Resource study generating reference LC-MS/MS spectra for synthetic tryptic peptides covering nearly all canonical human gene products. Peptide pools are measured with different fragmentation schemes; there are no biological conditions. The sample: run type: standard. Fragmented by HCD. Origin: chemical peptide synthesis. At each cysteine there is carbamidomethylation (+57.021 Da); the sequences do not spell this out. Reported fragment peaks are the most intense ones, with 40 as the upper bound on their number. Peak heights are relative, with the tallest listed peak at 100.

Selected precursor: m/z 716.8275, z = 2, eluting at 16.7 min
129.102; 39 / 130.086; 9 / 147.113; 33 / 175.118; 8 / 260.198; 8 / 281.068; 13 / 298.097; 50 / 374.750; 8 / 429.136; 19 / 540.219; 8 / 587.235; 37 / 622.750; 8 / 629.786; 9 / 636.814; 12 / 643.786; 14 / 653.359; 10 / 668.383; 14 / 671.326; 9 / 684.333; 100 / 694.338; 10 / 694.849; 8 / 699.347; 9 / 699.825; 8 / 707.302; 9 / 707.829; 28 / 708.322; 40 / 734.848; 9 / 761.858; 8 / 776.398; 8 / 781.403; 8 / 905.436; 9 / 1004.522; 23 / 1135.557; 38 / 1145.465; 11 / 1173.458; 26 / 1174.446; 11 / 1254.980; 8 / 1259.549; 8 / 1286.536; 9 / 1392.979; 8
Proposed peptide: CHMVERACEIK [very strong, 99%]
Modifications: only the fixed ones
Elemental formula: C57H97N19O18S3
Mass error: -1.2 ppm
Explained intensity: 59%
Bond coverage: 7 of 10
Precursor neutral mass: 1431.640 Da
Stretches of unproven order: R6-E9
Explained peaks: 298.097 is b2, 708.322 is precursor-NH3^2, 129.102 is y1-H2O, 1135.557 is y9, 587.235 is b9^2, 147.113 is y1, 707.829 is precursor-H2O^2, 1173.458 is b9, 1004.522 is y8, 429.136 is b3, 643.786 is b10^2, 636.814 is y10^2, 1145.465 is a9, 130.086 is y1-NH3, 1286.536 is b10, 905.436 is y7, 776.398 is y6, 260.198 is y2